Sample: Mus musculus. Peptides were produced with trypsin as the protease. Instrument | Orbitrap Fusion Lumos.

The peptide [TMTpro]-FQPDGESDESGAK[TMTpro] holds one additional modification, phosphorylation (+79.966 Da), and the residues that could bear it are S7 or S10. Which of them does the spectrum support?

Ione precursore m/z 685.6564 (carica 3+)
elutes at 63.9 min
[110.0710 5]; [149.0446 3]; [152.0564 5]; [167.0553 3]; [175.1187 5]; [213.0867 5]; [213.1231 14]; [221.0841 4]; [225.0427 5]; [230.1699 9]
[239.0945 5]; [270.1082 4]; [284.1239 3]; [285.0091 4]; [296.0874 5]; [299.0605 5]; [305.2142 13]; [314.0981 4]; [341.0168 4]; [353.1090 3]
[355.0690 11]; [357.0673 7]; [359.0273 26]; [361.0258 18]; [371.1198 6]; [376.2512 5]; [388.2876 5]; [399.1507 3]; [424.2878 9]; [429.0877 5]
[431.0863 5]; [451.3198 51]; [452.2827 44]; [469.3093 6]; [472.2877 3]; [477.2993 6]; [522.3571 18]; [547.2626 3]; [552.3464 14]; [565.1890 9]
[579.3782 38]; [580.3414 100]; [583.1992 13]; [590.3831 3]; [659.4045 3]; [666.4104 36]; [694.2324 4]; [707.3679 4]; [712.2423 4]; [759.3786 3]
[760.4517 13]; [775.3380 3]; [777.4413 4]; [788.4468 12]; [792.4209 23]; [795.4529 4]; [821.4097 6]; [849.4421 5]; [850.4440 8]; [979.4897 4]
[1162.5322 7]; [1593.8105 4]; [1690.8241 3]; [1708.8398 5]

Ion evidence (y4 at 666.4104 and y5 at 795.4529) fits S7, not S10. Modification site S7, peptide [TMTpro]-FQPDGES[Phospho]DESGAK[TMTpro].

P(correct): 0.99
Peak assignments: 451.3198 = y1, 522.3571 = y2, 579.3782 = y3, 666.4104 = y4, 795.4529 = y5, 452.2827 = b1, 580.3414 = b2, 792.4209 = b4, 849.4421 = b5, 777.4413 = y5-H2O, 1162.5322 = b8-H3PO4, 424.2878 = a1, 552.3464 = a2, 213.0867 = int(PD), 270.1082 = int(PDG), 399.1507 = int(PDGE), 305.2142 = tag ion